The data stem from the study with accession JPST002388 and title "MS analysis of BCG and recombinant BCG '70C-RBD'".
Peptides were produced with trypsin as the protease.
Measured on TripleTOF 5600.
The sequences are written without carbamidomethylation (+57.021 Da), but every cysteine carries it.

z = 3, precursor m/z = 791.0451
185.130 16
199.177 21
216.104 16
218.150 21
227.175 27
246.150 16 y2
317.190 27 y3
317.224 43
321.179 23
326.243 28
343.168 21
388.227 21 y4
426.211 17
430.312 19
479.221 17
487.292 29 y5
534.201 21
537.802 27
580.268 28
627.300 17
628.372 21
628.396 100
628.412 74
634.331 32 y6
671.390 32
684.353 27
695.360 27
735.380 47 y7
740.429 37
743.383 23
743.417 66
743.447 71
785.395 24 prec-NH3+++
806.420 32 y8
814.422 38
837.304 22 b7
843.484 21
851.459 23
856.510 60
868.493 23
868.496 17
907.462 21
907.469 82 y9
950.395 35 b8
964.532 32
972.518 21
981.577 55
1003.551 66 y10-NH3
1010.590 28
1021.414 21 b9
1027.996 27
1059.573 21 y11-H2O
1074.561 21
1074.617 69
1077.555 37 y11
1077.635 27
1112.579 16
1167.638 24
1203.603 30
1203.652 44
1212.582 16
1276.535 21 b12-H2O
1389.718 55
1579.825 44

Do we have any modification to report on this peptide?
Yes. The peptide carries the following: oxidation on M18.

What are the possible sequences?
FEGDSWDLASSVGLTATM[+15.9949]VAAAR [secure, 99%]
Probably mixed in: LLVTNAGAGAIWEAM[+15.9949]LDPTLVAK/3 at m/z 790.76, with y2 218.150, b2 227.175, b3 326.243, y6 628.396, b8 740.429, y7 743.417, y8 856.510, b10 868.493, b11 981.577, b12 1167.638